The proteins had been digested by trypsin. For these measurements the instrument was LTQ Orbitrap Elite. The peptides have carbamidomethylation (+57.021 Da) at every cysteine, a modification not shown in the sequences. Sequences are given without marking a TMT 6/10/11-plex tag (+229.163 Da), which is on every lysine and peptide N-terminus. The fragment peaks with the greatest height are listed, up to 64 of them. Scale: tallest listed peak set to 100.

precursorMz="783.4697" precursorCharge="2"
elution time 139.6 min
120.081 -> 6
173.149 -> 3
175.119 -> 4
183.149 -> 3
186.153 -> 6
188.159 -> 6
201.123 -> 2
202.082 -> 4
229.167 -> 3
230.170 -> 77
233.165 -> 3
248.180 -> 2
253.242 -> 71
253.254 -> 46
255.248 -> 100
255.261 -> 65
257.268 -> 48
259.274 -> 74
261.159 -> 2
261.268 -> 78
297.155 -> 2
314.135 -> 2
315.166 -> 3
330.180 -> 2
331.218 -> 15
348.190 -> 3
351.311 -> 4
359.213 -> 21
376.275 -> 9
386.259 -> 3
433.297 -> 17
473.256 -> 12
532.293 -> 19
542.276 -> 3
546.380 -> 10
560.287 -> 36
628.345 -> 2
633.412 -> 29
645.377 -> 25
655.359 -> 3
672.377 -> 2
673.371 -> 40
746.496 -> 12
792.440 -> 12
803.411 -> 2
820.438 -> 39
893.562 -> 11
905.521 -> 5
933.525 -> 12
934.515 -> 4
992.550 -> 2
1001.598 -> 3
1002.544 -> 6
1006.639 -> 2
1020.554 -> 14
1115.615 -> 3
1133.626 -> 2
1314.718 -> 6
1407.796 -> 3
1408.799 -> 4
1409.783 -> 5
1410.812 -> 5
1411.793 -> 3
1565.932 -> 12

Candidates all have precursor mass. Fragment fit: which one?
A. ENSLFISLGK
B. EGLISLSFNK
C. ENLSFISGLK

A, ENSLFISLGK. Matches among the b and y ions: 14 for A, 2 for B and 11 for C.

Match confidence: 99%
Fragment assignments: 376.275 (y(1)), 433.297 (y(2)), 546.380 (y(3)), 633.412 (y(4)), 746.496 (y(5)), 893.562 (y(6)), 1006.639 (y(7)), 359.213 (b(1)), 473.256 (b(2)), 560.287 (b(3)), 673.371 (b(4)), 820.438 (b(5)), 933.525 (b(6)), 1020.554 (b(7)), 542.276 (b(3)-H2O), 655.359 (b(4)-H2O), 803.411 (b(5)-NH3), 1002.544 (b(7)-H2O), 331.218 (a(1)), 532.293 (a(3)), 645.377 (a(4)), 792.440 (a(5)), 1565.932 (prec), 297.155 (int NSL-H2O), 315.166 (int NSL), 330.180 (int SLF-H2O), 348.190 (int SLF), 120.081 (immonium F), 230.170 (whole tag)